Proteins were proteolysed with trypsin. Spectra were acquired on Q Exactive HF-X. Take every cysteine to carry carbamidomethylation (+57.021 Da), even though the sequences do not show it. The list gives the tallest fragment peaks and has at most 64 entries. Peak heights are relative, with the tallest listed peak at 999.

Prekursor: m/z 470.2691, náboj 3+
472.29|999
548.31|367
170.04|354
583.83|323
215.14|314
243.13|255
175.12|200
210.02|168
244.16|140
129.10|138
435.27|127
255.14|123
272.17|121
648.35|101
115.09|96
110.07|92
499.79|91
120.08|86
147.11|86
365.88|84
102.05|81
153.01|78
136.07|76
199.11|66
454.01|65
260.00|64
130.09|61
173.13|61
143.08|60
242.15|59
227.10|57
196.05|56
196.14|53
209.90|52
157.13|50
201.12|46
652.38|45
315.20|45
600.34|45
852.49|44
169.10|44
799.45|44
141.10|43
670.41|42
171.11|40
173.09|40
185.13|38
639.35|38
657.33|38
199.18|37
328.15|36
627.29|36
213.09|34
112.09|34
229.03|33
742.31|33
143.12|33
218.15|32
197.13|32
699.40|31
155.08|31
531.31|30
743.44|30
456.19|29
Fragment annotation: 175.12 = y_1 +R | 272.17 = y_2 +P | 435.27 = y_7^2 | 499.79 = y_8^2 +E | 548.31 = y_9^2 +P | 365.88 = y_9^3 | 583.83 = y_10^2 +A | 648.35 = y_11^2 +E | 243.13 = b_2 +LE | 255.14 = y_2-NH3 | 652.38 = y_5-NH3 | 639.35 = y_11-H2O^2 | 215.14 = a_2 | 102.05 = imm E | 112.09 = imm R-NH3
Peptide matches:
1) LEAPETVQIRPR | 0.99
Precursor error: +1.5 ppm | Share of listed intensity explained: 37% | Bonds covered: 7 of 11 | Measured neutral mass: 1407.785 Da | Stretches of unproven order: T6-R10